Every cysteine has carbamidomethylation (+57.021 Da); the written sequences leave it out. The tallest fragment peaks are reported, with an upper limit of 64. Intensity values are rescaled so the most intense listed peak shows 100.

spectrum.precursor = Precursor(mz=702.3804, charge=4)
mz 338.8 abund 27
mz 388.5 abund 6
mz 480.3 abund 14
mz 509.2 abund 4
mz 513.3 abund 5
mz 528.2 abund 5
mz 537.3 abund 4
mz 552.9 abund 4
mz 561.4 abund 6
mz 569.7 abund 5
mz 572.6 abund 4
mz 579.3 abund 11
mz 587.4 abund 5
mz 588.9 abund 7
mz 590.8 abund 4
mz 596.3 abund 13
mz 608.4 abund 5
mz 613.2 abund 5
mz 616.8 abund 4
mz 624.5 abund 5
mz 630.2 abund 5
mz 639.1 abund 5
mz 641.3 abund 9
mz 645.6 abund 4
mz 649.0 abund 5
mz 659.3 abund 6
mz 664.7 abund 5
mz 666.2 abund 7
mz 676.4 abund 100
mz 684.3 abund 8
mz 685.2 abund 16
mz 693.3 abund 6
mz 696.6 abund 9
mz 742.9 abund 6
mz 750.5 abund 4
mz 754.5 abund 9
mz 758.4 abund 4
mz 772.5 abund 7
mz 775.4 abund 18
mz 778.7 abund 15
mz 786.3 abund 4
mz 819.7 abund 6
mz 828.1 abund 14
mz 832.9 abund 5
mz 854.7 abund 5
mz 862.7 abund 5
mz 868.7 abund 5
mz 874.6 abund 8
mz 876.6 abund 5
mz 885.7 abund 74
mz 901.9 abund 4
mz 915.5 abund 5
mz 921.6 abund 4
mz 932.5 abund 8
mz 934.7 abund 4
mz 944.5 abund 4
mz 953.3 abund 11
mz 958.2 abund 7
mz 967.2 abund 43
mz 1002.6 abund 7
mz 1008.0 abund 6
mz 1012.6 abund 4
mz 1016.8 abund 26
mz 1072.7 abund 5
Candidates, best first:
1) AKQSLLLEEKENTAVDYVVPVFTGR (confidence 0.99)
Mods: none
Elemental formula: C126H204N32O40
Calculated monoisotopic mass: 2805.4913 Da
Error: +0.4 ppm
Cleavages seen: 12 of 24
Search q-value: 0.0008
Protein's organism: Pogona vitticeps
Neutral mass: 2805.492 Da
Annotated peaks:
mz 338.8 abund 27 (y6++)
mz 388.5 abund 6 (?)
mz 480.3 abund 14 (y4)
mz 509.2 abund 4 (?)
mz 513.3 abund 5 (?)
mz 528.2 abund 5 (?)
mz 537.3 abund 4 (?)
mz 552.9 abund 4 (?)
mz 561.4 abund 6 (?)
mz 569.7 abund 5 (?)
mz 572.6 abund 4 (?)
mz 579.3 abund 11 (y5)
mz 587.4 abund 5 (?)
mz 588.9 abund 7 (?)
mz 590.8 abund 4 (?)
mz 596.3 abund 13 (?)
mz 608.4 abund 5 (?)
mz 613.2 abund 5 (?)
mz 616.8 abund 4 (?)
mz 624.5 abund 5 (?)
mz 630.2 abund 5 (?)
mz 639.1 abund 5 (?)
mz 641.3 abund 9 (b6)
mz 645.6 abund 4 (?)
mz 649.0 abund 5 (?)
mz 659.3 abund 6 (y6-NH3)
mz 664.7 abund 5 (?)
mz 666.2 abund 7 (?)
mz 676.4 abund 100 (y6)
mz 684.3 abund 8 (?)
mz 685.2 abund 16 (y18+++)
mz 693.3 abund 6 (?)
mz 696.6 abund 9 (?)
mz 742.9 abund 6 (b13++)
mz 750.5 abund 4 (?)
mz 754.5 abund 9 (b7)
mz 758.4 abund 4 (y7-NH3)
mz 772.5 abund 7 (?)
mz 775.4 abund 18 (y7)
mz 778.7 abund 15 (b14++)
mz 786.3 abund 4 (?)
mz 819.7 abund 6 (?)
mz 828.1 abund 14 (b15++)
mz 832.9 abund 5 (?)
mz 854.7 abund 5 (?)
mz 862.7 abund 5 (?)
mz 868.7 abund 5 (?)
mz 874.6 abund 8 (y8)
mz 876.6 abund 5 (?)
mz 885.7 abund 74 (b16++)
mz 901.9 abund 4 (?)
mz 915.5 abund 5 (?)
mz 921.6 abund 4 (?)
mz 932.5 abund 8 (?)
mz 934.7 abund 4 (?)
mz 944.5 abund 4 (?)
mz 953.3 abund 11 (?)
mz 958.2 abund 7 (?)
mz 967.2 abund 43 (b17++)
mz 1002.6 abund 7 (?)
mz 1008.0 abund 6 (?)
mz 1012.6 abund 4 (b9)
mz 1016.8 abund 26 (b18++)
mz 1072.7 abund 5 (?)

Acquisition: The specimen is from Pogona vitticeps. Digest: trypsin. Instrument of acquisition: Orbitrap Fusion Lumos. Fragment m/z values are accurate only to about 0.5.